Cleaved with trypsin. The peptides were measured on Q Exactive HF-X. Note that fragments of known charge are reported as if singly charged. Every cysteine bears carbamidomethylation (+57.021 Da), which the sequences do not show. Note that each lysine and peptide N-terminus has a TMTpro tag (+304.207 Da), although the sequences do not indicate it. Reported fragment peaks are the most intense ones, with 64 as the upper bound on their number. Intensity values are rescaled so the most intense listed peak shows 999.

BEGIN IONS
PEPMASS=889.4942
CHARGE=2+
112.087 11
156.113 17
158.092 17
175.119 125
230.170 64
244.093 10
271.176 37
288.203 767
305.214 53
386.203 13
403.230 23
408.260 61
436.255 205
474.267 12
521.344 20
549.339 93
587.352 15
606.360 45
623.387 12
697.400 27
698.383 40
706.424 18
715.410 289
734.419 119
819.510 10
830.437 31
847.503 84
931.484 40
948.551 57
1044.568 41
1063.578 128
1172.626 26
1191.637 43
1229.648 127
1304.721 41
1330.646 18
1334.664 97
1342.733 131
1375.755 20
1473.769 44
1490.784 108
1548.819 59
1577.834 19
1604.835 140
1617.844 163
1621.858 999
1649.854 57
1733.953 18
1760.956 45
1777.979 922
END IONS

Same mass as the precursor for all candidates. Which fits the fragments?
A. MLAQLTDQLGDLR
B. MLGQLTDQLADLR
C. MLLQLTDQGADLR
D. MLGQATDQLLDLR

Answer: B

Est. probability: 0.99
Labelled peaks: immonium R-NH3 at 112.087, y1-NH3 at 158.092, y1 at 175.119, internal DQ at 244.093, y2-NH3 at 271.176, y2 at 288.203, whole tag at 305.214, y3-NH3 at 386.203, y3 at 403.230, a1 at 408.260, b1 at 436.255, y4 at 474.267, a2 at 521.344, b2 at 549.339, y5 at 587.352, b3 at 606.360, y6-H2O at 697.400, y6-NH3 at 698.383, a4 at 706.424, y6 at 715.410, b4 at 734.419, a5 at 819.510, y7 at 830.437, b5 at 847.503, y8 at 931.484, b6 at 948.551, y9 at 1044.568, b7 at 1063.578, y10 at 1172.626, b8 at 1191.637, y11 at 1229.648, b9 at 1304.721, y12 at 1342.733, b10 at 1375.755, b11-NH3 at 1473.769, b11 at 1490.784, precursor at 1777.979